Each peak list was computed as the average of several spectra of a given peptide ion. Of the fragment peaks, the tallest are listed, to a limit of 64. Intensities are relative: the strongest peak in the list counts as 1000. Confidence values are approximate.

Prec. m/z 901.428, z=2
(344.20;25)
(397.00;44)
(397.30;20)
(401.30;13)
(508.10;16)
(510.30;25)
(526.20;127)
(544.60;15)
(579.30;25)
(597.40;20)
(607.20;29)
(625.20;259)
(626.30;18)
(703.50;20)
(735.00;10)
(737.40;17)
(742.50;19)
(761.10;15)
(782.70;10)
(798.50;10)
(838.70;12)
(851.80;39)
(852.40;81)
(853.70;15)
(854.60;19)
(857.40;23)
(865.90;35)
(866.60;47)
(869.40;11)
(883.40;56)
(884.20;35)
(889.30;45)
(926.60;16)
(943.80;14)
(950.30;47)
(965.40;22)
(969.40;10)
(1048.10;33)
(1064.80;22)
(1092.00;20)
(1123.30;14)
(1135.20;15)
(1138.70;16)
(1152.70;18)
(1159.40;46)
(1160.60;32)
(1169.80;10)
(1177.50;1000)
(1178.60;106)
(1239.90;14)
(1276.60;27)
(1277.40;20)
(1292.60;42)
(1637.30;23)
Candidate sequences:
1. Q(pyro)LGDEVPDLDNLDTFK	0.99
Monoisotopic mass: 1800.8418 Da; Backbone bonds with an ion: 6 of 15; Organism: Schizosaccharomyces pombe; Stretches of unproven order: Q1-D4, P7-D8, D10-L12, D13-K16
Peaks accounted for: 397.00: b4 | 510.30: y4 | 526.20: b5 | 607.20: b6-H2O | 625.20: b6 | 626.30: b6 M+1 | 703.50: y12++ | 852.40: y7 | 950.30: b9 | 965.40: y8 | 1159.40: y10-H2O | 1160.60: y10-H2O M+1 | 1177.50: y10 | 1178.60: y10 M+1 | 1276.60: y11 | 1277.40: y11 M+1 | 1292.60: b12

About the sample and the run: Source organism: Schizosaccharomyces pombe. Fragmentation | CID. MS2 resolution: low (0.5 m/z tolerance).